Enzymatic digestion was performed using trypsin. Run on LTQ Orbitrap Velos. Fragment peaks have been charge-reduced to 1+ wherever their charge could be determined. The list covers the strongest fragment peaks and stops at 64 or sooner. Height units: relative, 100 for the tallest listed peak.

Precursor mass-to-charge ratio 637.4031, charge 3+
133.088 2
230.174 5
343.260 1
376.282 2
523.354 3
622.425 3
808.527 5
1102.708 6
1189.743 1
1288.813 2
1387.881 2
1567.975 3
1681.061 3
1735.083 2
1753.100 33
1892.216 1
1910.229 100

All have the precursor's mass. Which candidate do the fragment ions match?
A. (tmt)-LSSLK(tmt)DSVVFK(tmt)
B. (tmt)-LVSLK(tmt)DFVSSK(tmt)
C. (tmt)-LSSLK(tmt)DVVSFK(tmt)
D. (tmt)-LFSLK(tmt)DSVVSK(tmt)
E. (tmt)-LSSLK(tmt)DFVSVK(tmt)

(tmt)-LSSLK(tmt)DSVVFK(tmt), choice A.

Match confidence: 0.99
Fragment ions:
tag ion 230.17
b1 343.26
y1 376.28
y2 523.35
y3 622.43
y5 808.53
b6 1102.71
b7 1189.74
b8 1288.81
b9 1387.88
y10 1567.98
parent 1910.23